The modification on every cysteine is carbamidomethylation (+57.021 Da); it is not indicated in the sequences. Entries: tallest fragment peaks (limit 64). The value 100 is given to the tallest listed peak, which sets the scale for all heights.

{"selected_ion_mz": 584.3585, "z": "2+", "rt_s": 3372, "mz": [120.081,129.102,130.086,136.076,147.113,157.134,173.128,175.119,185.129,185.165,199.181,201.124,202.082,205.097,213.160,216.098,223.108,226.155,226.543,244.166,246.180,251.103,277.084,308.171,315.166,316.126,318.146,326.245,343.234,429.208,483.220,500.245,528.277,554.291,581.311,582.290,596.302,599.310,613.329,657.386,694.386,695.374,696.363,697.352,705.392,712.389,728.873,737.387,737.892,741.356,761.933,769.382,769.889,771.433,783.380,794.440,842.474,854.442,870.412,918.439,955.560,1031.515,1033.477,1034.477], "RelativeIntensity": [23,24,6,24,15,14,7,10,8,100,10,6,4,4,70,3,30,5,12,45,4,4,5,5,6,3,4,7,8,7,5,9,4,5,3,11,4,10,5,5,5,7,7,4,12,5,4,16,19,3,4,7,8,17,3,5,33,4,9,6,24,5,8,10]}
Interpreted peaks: 147.113 y1, 244.166 y2, 343.234 y3, 771.433 y7, 842.474 y8, 955.560 y9, 213.160 b2, 326.245 b3, 129.102 y1-H2O, 130.086 y1-NH3, 226.155 y2-H2O, 694.386 b7-H2O, 695.374 b7-NH3, 185.165 a2, 157.134 int IA-CO, 185.129 int IA, 202.082 int NS, 315.166 int SNL, 316.126 int NSN, 429.208 int NSNL
Top candidate: VLIANSNLVPK
Confidence in the match: 0.99
Chemical formula: C53H94N14O15 | Intensity explained: 54% | Bonds covered: 6 of 10 | Protein: Urocanate hydratase (hutU, H9UEG2) | Species: Fervidobacterium pennivorans | Order taken from the database: V1-L2, N5-L8

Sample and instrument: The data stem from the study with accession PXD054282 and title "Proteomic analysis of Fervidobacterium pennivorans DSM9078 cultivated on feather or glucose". Species: Fervidobacterium pennivorans DSM 9078. Sample details: strain: DSM 9078; genome: CP003260. Enzyme used for proteolysis: trypsin. Acquisition instrument: Orbitrap Exploris 480.